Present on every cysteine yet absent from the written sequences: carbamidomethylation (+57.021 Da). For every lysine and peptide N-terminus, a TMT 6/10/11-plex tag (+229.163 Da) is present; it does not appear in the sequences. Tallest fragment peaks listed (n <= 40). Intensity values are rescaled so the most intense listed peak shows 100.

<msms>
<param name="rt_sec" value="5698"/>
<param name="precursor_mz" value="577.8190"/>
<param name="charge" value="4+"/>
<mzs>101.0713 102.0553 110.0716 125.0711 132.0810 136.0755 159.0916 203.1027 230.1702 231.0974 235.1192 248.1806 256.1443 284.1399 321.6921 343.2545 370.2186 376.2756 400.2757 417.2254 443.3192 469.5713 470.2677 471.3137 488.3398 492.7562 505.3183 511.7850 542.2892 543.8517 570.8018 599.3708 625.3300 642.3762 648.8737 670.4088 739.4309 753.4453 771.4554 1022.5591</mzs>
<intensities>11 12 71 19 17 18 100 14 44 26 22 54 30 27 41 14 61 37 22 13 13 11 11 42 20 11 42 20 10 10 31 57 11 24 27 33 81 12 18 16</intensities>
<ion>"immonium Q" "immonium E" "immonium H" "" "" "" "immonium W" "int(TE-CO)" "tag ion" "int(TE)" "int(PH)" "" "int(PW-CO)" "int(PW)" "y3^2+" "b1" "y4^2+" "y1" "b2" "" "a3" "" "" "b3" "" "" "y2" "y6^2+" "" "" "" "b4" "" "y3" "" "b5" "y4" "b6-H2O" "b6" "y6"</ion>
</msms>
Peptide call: LGAQATWTEVPWPHEK
Match probability: 0.99
Formula: C102[13C]8H164N24[15N]2O28
Calculated mass: 2307.2417 Da
Explained intensity: 77%
Backbone bonds with an ion: 11 of 15
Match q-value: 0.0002
Organism: Canis lupus
Neutral mass: 2307.247 Da
Stretches of unproven order: W7-V10, P11-W12

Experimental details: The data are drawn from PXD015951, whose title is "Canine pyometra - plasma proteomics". Sample organism: Canis lupus familiaris. Conditions of this sample: material: blood plasma. Digestion protease: trypsin. Instrument for these spectra: Q Exactive Plus.